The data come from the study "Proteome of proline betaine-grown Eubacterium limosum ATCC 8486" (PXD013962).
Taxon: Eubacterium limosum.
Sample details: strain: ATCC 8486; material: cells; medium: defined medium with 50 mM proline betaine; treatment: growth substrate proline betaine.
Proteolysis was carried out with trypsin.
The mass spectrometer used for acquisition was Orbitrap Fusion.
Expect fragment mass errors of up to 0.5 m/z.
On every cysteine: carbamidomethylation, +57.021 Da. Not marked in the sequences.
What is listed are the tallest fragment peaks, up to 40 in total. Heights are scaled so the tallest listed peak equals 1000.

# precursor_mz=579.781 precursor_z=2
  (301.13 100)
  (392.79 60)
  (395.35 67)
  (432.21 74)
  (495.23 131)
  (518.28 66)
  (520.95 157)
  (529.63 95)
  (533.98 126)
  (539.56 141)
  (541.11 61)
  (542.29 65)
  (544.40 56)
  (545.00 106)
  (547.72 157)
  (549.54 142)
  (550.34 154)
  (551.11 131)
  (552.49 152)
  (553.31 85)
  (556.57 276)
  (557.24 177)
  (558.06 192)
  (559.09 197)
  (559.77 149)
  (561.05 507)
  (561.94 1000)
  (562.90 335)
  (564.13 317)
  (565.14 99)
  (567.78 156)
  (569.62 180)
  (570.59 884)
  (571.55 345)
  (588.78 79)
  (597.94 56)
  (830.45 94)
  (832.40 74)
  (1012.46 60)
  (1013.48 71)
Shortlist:
1) RGDFYANTSK	60%
Precursor neutral mass: 1157.547 Da
Explained peaks:
a3: 301.13
y4-NH3: 432.21
precursor-H2O^2: 570.59
y7: 830.45
b9: 1012.46